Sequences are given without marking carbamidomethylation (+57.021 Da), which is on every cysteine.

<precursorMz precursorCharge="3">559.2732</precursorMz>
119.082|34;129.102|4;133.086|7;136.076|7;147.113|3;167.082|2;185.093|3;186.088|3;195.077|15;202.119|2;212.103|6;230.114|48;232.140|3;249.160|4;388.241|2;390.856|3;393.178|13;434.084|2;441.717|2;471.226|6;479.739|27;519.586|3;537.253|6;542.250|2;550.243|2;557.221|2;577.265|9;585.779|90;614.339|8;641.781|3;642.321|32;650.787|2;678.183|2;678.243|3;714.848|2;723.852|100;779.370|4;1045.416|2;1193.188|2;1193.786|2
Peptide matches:
1. TQYLPDQSEPERGR 99%
Elemental formula: C70H110N22O26 | Calculated mass: 1674.7962 Da | Cleavages seen: 8 of 13 | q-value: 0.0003 | Protein: Protein ApaG (apaG, Q0K6I6) | Protein's organism: Cupriavidus necator | Precursor neutral mass: 1674.798 Da | Residues whose order the peaks leave open: T1-Q2, Q7-E9, P10-E11, G13-R14
Labelled peaks: 136.076 is imm Y | 202.119 is a2 | 212.103 is b2-H2O | 230.114 is b2 | 232.140 is y2 | 388.241 is y3 | 393.178 is b3 | 471.226 is y8-NH3++ | 479.739 is y8++ | 537.253 is y9++ | 557.221 is int PDQSE | 577.265 is y10-NH3++ | 585.779 is y10++ | 614.339 is y5 | 642.321 is y11++ | 714.848 is y12-H2O++ | 723.852 is y12++ | 779.370 is y13-NH3++

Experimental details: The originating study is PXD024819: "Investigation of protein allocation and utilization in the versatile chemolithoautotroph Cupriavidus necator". The sample was taken from Cupriavidus necator H16. Sample details: strain: H16 (DSM 428); genome: GCA_000009285.2; material: whole cells; setting: chemostat steady state; medium: minimal medium, ammonium limitation (fructose carbon source); dilution rate: 0.20 per hour. Protease used: trypsin. The mass spectrometer used was Q Exactive HF, with HCD as the fragmentation method.